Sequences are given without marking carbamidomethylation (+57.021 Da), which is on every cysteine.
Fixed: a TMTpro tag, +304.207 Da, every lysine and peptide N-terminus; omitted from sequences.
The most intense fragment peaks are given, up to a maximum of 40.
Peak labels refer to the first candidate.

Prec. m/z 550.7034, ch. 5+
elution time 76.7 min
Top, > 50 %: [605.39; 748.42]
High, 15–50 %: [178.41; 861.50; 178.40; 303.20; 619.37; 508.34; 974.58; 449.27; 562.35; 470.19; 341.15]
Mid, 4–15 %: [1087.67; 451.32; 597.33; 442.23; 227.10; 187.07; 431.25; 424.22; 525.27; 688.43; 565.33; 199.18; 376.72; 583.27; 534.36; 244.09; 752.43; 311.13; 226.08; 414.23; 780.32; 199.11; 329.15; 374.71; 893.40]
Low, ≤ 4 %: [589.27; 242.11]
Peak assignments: internal-GE = 187.07; internal-PE-CO = 199.11; internal-EN-H2O = 226.08; internal-PE = 227.10; internal-PGS = 242.11; internal-EN = 244.09; y3++ = 303.20; internal-PGSS = 329.15; internal-PEN = 341.15; y4++ = 376.72; b2-H2O+ = 431.25; internal-PGSSI = 442.23; b2+ = 449.27; y1+ = 451.32; internal-PENE = 470.19; y2+ = 508.34; a3+ = 534.36; b3+ = 562.35; y9-CH4SO++ = 565.33; internal-PGSSIM[+15.9949] = 589.27; y9++ = 597.33; y3+ = 605.39; b4+ = 619.37; y4-CH4SO+ = 688.43; b5+ = 748.42; y4+ = 752.43; b6+ = 861.50; b7+ = 974.58; b8+ = 1087.67
Top hit: SGLGELILPENEPGSSIM[+15.9949]PGK - 99%
Molecular formula: C108[13C]14H203N25[15N]4O39S
Calculated mass: 2748.4865 Da
Precursor mass error: -2.1 ppm
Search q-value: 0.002
Organism: Homo sapiens
Neutral mass: 2748.481 Da

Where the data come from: The biological source of the sample is Homo sapiens. Sample details: strain: HCT116; material: cell lysate; extract: soluble fraction after 48-58 °C heat gradient; multiplexed treatments: water control, O-acetyl-ADP-ribose, ADP-ribose, nicotinamide, NAD, AMP (1 mM each). Protease for the digest: trypsin. Instrument: Orbitrap Fusion Lumos; fragmentation: HCD.